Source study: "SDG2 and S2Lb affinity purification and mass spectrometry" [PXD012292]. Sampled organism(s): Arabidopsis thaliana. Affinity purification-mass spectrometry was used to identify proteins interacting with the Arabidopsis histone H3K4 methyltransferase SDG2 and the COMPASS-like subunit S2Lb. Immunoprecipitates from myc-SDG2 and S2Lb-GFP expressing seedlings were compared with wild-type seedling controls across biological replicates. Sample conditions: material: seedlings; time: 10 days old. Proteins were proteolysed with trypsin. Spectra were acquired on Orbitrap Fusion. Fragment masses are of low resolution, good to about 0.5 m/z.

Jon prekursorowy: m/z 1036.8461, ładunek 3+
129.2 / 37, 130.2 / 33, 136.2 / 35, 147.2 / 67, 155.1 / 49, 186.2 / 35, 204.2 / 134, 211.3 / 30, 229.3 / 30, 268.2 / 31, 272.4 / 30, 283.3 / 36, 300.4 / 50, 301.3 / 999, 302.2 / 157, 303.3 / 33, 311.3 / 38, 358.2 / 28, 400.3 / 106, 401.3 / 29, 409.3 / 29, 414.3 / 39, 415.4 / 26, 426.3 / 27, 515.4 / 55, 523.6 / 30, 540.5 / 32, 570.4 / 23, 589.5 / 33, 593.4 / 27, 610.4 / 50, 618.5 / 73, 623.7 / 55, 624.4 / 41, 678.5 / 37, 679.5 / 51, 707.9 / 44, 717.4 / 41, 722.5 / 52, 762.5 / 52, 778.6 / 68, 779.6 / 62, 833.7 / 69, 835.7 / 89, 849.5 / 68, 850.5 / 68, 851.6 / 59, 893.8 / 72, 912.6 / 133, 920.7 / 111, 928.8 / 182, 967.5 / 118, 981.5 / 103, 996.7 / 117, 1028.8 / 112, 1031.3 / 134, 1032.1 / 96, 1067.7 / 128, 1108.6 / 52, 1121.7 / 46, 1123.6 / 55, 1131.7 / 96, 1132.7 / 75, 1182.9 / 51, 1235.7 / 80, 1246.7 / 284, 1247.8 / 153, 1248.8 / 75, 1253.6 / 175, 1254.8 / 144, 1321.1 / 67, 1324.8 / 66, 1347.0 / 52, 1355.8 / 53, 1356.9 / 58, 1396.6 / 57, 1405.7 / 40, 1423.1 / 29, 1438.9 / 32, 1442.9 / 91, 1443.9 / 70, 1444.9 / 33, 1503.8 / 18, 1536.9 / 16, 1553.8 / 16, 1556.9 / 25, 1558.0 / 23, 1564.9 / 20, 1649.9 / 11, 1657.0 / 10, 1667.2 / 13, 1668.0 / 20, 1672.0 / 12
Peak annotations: -
Proposed peptides: no peptide assigned